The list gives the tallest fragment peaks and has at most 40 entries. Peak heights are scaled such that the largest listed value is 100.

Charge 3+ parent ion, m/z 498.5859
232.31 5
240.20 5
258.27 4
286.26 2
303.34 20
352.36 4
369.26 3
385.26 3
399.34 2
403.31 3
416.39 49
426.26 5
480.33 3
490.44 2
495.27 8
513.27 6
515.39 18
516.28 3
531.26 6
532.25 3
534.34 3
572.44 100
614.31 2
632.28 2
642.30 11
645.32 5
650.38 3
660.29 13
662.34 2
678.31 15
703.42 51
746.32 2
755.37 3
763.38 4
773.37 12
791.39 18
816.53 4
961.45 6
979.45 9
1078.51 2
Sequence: EQEGSFLMGVLAGR, 99%
Modifications: none | Elemental formula: C64H104N18O21S | Monoisotopic mass: 1492.7344 Da | Error: +1.0 ppm | Matched intensity: 86% | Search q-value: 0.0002
Fragment annotation: 232.31 y2, 240.20 b2-H2O, 286.26 y3-NH3, 303.34 y3, 352.36 y7++, 369.26 b3-H2O, 399.34 y4-NH3, 416.39 y4, 426.26 b4-H2O, 490.44 b9++, 513.27 b5-H2O, 515.39 y5, 516.28 y5 isotope, 531.26 b5, 572.44 y6, 650.38 a6, 660.29 b6-H2O or b13++, 678.31 b6, 703.42 y7, 773.37 b7-H2O, 791.39 b7, 816.53 y8, 961.45 b9-H2O, 979.45 b9, 1078.51 b10

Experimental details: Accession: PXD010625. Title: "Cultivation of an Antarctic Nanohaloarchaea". Sample conditions: run type: fraction series; organism: Candidatus Nanohaloarchaeum antarcticus with Halorubrum lacusprofundi (enrichment co-culture); material: cells (whole cell protein extract); extract: SDS-PAGE gel slice, in-gel trypsin digest; fraction: gel slice 52-95 kDa. Proteolysis: trypsin. MS used: Orbitrap Fusion Lumos. The fragment scans are low resolution (about ±0.5 m/z).